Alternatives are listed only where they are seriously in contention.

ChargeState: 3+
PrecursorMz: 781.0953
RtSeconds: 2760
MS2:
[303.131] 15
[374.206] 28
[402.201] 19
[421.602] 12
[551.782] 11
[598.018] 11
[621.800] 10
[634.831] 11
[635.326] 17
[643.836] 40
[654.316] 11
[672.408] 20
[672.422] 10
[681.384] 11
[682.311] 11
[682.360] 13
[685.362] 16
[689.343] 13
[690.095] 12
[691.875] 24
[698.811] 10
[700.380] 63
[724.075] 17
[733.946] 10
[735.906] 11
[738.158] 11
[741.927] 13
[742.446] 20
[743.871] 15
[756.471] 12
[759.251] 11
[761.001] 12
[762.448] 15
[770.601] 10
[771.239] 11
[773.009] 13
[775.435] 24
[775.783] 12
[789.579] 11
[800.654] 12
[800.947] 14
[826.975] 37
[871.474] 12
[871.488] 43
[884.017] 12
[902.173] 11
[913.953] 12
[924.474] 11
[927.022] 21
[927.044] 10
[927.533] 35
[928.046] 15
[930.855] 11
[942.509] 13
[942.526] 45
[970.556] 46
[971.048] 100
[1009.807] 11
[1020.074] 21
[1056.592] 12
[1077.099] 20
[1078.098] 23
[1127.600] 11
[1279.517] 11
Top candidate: TSNVSSLEGARALIAEATKLGPVG
Probability correct: 99%
Also possible: none
Modifications: none | Molecular formula: C100H173N29O35 | Theoretical neutral mass: 2340.2649 Da | Intensity explained: 47% | Bonds covered: 12 of 23 | Measured neutral mass: 2340.264 Da
Explained peaks:
y8	742.446
y9	871.488
y10	942.526
y15^2	733.946
y16^2	762.448
y17^2	826.975
y19^2	927.022
y20^2	970.556
y21^2	1020.074
y22^2	1077.099
b3	303.131
b4	402.201
b7	689.343
b11^2	551.782
b13^2	643.836
b14^2	700.380
b15^2	735.906
b13-18^2	634.831
b13-17^2	635.326
b14-17^2	691.875
a4	374.206
prec-17^3	775.435

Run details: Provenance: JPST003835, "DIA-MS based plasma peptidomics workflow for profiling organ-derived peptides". Taxonomy: Mus musculus. Digestion enzyme: none used. These spectra were measured on timsTOF HT.